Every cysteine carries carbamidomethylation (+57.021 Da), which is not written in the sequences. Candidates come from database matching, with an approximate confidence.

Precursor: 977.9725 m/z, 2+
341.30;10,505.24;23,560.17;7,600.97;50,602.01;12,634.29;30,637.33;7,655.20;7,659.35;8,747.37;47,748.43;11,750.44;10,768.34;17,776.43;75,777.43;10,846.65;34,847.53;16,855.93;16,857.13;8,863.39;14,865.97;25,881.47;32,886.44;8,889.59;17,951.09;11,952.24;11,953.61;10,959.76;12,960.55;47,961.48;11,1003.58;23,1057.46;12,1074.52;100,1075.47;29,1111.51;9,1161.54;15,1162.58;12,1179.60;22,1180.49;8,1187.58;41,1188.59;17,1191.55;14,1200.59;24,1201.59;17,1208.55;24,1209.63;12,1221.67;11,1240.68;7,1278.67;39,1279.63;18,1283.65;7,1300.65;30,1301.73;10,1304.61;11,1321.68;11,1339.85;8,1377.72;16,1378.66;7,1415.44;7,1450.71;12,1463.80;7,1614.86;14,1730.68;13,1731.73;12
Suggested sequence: LMCSYLINNVLENDTR
Confidence in the match: 99%
Elemental formula: C82H135N23O28S2
Calculated mass: 1953.9288 Da
Backbone bonds with an ion: 9 of 15
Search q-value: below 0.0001
Peaks accounted for:
341.30;10 "?",505.24;23 "y4",560.17;7 "?",600.97;50 "?",602.01;12 "?",634.29;30 "y5",637.33;7 "b5-H2O",655.20;7 "b5",659.35;8 "?",747.37;47 "y6",748.43;11 "y6 M+1",750.44;10 "b6-H2O",768.34;17 "b6",776.43;75 "?",777.43;10 "?",846.65;34 "?",847.53;16 "?",855.93;16 "y14++",857.13;8 "?",863.39;14 "b7-H2O",865.97;25 "?",881.47;32 "b7",886.44;8 "?",889.59;17 "?",951.09;11 "?",952.24;11 "?",953.61;10 "?",959.76;12 "?",960.55;47 "y8",961.48;11 "y8 M+1",1003.58;23 "?",1057.46;12 "y9-NH3",1074.52;100 "y9",1075.47;29 "y9 M+1",1111.51;9 "?",1161.54;15 "?",1162.58;12 "?",1179.60;22 "?",1180.49;8 "?",1187.58;41 "y10",1188.59;17 "y10 M+1",1191.55;14 "b10-NH3",1200.59;24 "?",1201.59;17 "?",1208.55;24 "b10",1209.63;12 "b10 M+1",1221.67;11 "?",1240.68;7 "?",1278.67;39 "?",1279.63;18 "?",1283.65;7 "y11-NH3",1300.65;30 "y11",1301.73;10 "y11 M+1",1304.61;11 "b11-NH3",1321.68;11 "b11",1339.85;8 "?",1377.72;16 "?",1378.66;7 "?",1415.44;7 "?",1450.71;12 "b12",1463.80;7 "y12",1614.86;14 "?",1730.68;13 "?",1731.73;12 "?"

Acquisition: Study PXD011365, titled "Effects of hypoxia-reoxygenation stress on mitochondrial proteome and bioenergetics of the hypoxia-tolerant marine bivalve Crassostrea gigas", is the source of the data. Sampled organism(s): Magallana gigas. Sample conditions: material: gill mitochondria; extract: phosphoprotein-enriched mitochondrial proteins. Cleaved with trypsin. MS2 resolution: low (0.5 m/z tolerance).